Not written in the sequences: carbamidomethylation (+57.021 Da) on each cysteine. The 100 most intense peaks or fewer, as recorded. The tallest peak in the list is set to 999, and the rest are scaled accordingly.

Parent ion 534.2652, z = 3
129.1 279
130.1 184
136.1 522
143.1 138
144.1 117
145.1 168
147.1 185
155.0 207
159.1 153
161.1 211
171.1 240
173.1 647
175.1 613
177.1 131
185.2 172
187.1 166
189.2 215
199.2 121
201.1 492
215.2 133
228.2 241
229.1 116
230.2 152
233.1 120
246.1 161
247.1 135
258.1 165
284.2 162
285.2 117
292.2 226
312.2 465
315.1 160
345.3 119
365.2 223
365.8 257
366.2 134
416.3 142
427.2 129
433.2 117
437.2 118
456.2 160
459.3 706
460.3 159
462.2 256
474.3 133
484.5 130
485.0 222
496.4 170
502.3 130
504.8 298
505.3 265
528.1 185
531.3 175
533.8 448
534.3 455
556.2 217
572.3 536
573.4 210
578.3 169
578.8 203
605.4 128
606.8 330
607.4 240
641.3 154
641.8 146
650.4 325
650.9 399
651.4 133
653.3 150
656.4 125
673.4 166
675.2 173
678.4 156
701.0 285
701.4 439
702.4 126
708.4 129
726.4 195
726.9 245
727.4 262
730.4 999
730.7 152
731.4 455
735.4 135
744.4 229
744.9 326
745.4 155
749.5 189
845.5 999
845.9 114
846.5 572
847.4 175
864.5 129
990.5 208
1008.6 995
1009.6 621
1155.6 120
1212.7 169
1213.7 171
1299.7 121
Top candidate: LSTSGFYDGTLFHR
Estimated probability: 99%
Other candidates: none
Elemental formula: C73H105N19O22; Theoretical neutral mass: 1599.7682 Da; Error: +3.5 ppm; Explained intensity: 43%; Bond coverage: 13 of 13; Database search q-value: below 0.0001; Protein: peptidylprolyl isomerase (Nmar_0007, A9A4Z8); Neutral mass: 1599.774 Da; Residues whose order the peaks leave open: none
Assigned peaks: 136.1: imm. Y, 173.1: a2, 175.1: y1, 201.1: b2, 230.2: y3²⁺, 284.2: b3-H2O, 312.2: y2, 365.8: y6²⁺, 459.3: y3, 460.3: y3 M+1, 504.8: y8²⁺, 572.3: y4, 573.4: y4 M+1, 578.3: y9²⁺, 606.8: y10²⁺, 650.4: y11²⁺, 656.4: y5-NH3, 673.4: y5, 701.0: y12²⁺, 730.4: y6, 744.4: y13²⁺, 845.5: y7, 1008.6: y8, 1009.6: y8 M+1, 1155.6: y9, 1212.7: y10, 1299.7: y11

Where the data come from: The analysed material came from Nitrosopumilus maritimus SCM1. Proteolysis was carried out with trypsin. MS used: Orbitrap Fusion. Expect fragment mass errors of up to 0.5 m/z.